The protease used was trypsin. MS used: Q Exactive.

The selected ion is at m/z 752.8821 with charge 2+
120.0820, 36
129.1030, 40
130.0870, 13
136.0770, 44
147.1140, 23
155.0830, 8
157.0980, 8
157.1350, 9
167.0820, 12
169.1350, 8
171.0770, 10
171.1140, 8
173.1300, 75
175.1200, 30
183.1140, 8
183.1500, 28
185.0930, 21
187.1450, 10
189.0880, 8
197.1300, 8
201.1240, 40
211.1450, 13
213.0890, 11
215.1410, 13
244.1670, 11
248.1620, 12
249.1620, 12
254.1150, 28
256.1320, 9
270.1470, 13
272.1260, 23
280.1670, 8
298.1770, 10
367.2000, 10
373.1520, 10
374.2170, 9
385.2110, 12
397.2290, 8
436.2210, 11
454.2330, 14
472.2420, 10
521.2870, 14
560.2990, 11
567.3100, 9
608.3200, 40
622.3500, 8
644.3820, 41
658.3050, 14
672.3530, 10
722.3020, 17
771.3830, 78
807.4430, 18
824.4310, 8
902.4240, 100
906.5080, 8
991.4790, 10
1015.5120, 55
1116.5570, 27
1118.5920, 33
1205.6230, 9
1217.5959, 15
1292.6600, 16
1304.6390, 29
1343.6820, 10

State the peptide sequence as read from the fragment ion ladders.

The precursor ion (m/z 752.8821, charge 2+) has a neutral mass of 1503.750 Da.

y ions: C-terminus first, starting mass water plus a proton (19.018):
y1 175.1200: +156.1022 = R
y3 374.2170: +199.0970 = a gap that may be A + Q (this step gives no order)
y4 521.2870: +147.0700 = F
y5 608.3200: +87.0330 = S
y6 771.3830: +163.0630 = Y
y7 902.4240: +131.0410 = M
y8 1015.5120: +113.0880 = L/I
y9 1116.5570: +101.0450 = T
y10 1217.5959: +101.0389 = T
y11 1304.6390: +87.0431 = S
The whole peptide (MH+) lies 200.12 above the last y ion, matching a gap that may be L/I + S, or T + V (this step gives no order)

So far the sequence reads [200.12 Da]STTLMYSF[199.0970 Da]R, with masses in place of the unread parts. Leu and Ile weigh the same, so both are written L.

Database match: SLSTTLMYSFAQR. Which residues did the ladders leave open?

SL weighs 200.116, for the gap of 200.12.
AQ weighs 199.096, for the gap of 199.0970.
The whole peptide comes to 1503.739 Da, against 1503.750 measured.

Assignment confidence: 99%
What each peak is: 120.0820 Imm-F, 136.0770 Imm-Y, 171.0770 internal ST-H2O, 173.1300 a2, 175.1200 y1, 183.1140 b2-H2O, 187.1450 internal TL-CO, 189.0880 internal ST, 197.1300 internal TL-H2O, 201.1240 b2, 215.1410 internal TL, 270.1470 b3-H2O, 374.2170 y3, 472.2420 b5-H2O, 521.2870 y4, 608.3200 y5, 771.3830 y6, 902.4240 y7, 1015.5120 y8, 1116.5570 y9, 1217.5959 y10, 1304.6390 y11